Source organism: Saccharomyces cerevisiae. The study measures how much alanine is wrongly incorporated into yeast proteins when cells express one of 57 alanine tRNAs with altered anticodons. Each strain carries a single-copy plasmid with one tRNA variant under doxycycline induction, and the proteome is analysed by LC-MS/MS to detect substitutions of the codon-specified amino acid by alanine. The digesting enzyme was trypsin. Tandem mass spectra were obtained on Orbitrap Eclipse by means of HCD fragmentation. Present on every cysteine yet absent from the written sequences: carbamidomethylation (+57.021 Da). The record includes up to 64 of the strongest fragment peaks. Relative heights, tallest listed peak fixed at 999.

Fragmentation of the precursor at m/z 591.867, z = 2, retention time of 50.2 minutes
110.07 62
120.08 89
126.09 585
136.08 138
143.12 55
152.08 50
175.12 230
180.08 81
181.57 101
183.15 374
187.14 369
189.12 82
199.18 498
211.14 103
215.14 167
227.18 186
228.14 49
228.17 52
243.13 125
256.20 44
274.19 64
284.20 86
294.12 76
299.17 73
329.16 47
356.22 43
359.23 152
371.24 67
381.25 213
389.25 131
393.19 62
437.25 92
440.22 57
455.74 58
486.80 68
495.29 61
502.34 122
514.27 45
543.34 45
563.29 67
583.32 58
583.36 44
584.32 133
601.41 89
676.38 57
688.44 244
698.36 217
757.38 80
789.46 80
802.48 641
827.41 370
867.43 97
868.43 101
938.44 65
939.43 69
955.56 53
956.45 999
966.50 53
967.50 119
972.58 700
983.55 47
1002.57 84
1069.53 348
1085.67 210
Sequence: PLK[Acetyl]NSVITIR
Confidence: very strong
Elemental formula: C53H95N15O15; Share of listed intensity explained: 40%; Cleavages seen: 8 of 9; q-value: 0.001; Protein match: Altered inheritance rate of mitochondria protein 29 (AIM29, P36154); Protein positions: 28-37; Taxon: Saccharomyces cerevisiae; Observed mass: 1181.719 Da
Marked peaks:
110.07 62 ?
120.08 89 ?
126.09 585 imm(K(ac)-NH3)
136.08 138 ?
143.12 55 imm(K(ac))
152.08 50 ?
175.12 230 y1
180.08 81 ?
181.57 101 ?
183.15 374 a2
187.14 369 ?
189.12 82 ?
199.18 498 ?
211.14 103 b2
215.14 167 ?
227.18 186 ?
228.14 49 ?
228.17 52 ?
243.13 125 ?
256.20 44 ?
274.19 64 ?
284.20 86 ?
294.12 76 ?
299.17 73 ?
329.16 47 ?
356.22 43 ?
359.23 152 ?
371.24 67 y3-H2O
381.25 213 b3
389.25 131 y3
393.19 62 ?
437.25 92 ?
440.22 57 ?
455.74 58 ?
486.80 68 y8²⁺
495.29 61 b4
502.34 122 y4
514.27 45 ?
543.34 45 y9²⁺
563.29 67 ?
583.32 58 ?
583.36 44 parent-NH3²⁺
584.32 133 ?
601.41 89 y5
676.38 57 ?
688.44 244 y6
698.36 217 ?
757.38 80 ?
789.46 80 ?
802.48 641 y7
827.41 370 ?
867.43 97 ?
868.43 101 ?
938.44 65 ?
939.43 69 ?
955.56 53 y8-NH3
956.45 999 ?
966.50 53 ?
967.50 119 ?
972.58 700 y8
983.55 47 ?
1002.57 84 ?
1069.53 348 ?
1085.67 210 y9